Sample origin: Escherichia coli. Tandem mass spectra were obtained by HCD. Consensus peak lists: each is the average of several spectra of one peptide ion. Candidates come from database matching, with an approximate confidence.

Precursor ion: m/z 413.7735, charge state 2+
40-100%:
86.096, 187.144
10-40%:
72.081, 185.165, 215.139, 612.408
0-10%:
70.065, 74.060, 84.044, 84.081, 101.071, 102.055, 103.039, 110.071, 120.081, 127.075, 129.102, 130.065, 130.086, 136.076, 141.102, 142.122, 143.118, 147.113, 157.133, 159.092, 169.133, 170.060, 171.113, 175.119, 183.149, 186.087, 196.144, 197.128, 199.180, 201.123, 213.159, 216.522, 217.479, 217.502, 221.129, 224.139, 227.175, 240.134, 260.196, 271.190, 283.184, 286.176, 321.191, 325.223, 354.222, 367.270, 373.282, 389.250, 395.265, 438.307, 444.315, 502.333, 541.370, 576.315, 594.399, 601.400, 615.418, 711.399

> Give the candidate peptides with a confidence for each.
TIAPALLK (99%)

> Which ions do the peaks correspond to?
imm. P = 70.065 | a1 = 74.060 | imm. K-NH3 = 84.081 | imm. L/I = 86.096 | y1-H2O = 129.102 | y1-NH3 = 130.086 | y1 = 147.113 | a2 = 187.144 | b2-H2O = 197.128 | LL-CO internal = 199.180 | b2 = 215.139 | LL internal = 227.175 | APA internal = 240.134 | y2 = 260.196 | y5^2 = 271.190 | b3 = 286.176 | y3 = 373.282 | PALL internal = 395.265 | y4 = 444.315 | y5 = 541.370 | y6 = 612.408

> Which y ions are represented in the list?
y1, y2, y3, y4, y5 and y6.

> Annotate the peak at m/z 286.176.
The peak at m/z 286.176 comes from b3, that is, the first 3 residues (TIA), charge 1+.

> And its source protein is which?
Transaldolase B (talB, P0A870), residues 243 to 250.

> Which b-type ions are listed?
b2 and b3.